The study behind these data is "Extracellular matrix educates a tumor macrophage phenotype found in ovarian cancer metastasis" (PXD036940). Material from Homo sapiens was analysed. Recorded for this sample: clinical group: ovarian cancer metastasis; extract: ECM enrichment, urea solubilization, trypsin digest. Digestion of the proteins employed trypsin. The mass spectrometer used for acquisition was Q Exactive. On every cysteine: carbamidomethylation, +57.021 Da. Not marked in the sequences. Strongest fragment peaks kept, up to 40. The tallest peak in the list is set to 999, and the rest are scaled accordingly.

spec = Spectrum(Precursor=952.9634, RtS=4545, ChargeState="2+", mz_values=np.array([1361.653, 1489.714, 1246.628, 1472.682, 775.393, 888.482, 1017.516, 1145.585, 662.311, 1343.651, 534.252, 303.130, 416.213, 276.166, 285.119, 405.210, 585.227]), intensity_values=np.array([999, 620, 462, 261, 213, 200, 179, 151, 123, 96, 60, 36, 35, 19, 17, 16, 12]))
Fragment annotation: y2 +TR = 276.166, y3 +E = 405.210, y4 +E = 534.252, y5 +Q = 662.311, y6 +L = 775.393, y7 +L = 888.482, y8 +E = 1017.516, y9 +Q = 1145.585, y10 +T = 1246.628, y11 +D = 1361.653, y12 +Q = 1489.714, b3 +SSQ = 303.130, b4 +L = 416.213, y11-H2O = 1343.651, y12-NH3 = 1472.682, b3-H2O = 285.119
Plausible peptides:
- SSQLQDTQELLQEETR - 0.99
PTMs: none
Chemical formula: C77H129N23O33
Theoretical neutral mass: 1903.9123 Da
Precursor mass error: -0.0 ppm
Matched intensity: 100%
Cleavages seen: 12 of 15
Measured neutral mass: 1903.912 Da